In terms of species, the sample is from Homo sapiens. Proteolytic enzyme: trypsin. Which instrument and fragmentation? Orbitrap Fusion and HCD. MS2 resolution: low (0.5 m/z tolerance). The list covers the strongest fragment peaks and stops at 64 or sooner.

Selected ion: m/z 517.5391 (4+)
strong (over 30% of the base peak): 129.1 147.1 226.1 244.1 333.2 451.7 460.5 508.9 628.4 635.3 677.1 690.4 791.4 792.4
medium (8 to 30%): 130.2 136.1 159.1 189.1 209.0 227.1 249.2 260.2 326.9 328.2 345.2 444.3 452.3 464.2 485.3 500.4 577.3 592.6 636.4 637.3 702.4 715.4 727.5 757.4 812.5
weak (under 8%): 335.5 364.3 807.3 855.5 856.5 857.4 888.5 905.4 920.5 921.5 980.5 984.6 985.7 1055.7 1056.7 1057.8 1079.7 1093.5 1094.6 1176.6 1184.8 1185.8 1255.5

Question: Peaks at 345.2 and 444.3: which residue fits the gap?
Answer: Here the gap is 99.1, a match for valine (V) with its residue mass of 99.1.

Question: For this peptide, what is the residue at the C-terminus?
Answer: K, lysine.

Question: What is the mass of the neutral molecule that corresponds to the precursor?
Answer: Subtract 1.00728 from the m/z and multiply the result by 4: 2066.127 Da.

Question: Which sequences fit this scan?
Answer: SEKVPSSPAEAEKGPSLLLK
Confidence in the match: confident, 99%

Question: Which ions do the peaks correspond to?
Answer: 129.1 is y1-H2O, 147.1 is y1, 189.1 is a2, 260.2 is y2, 328.2 is b3-NH3, 345.2 is b3, 364.3 is y7 2+, 444.3 is b4, 451.7 is y13 3+, 628.4 is y12 2+ or b6, 677.1 is y13 2+, 690.4 is b14-H2O 2+, 715.4 is b7, 727.5 is y7, 791.4 is b16 2+, 812.5 is y16 2+ or b8, 984.6 is y9, 985.7 is y9 iso1, 1055.7 is y10, 1184.8 is y11, 1185.8 is y11 iso1

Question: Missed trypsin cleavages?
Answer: 2, namely after K3 and K13.

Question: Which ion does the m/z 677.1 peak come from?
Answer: The signal at m/z 677.1 is annotated y13 2+: the last 13 residues (PAEAEKGPSLLLK), charge 2+.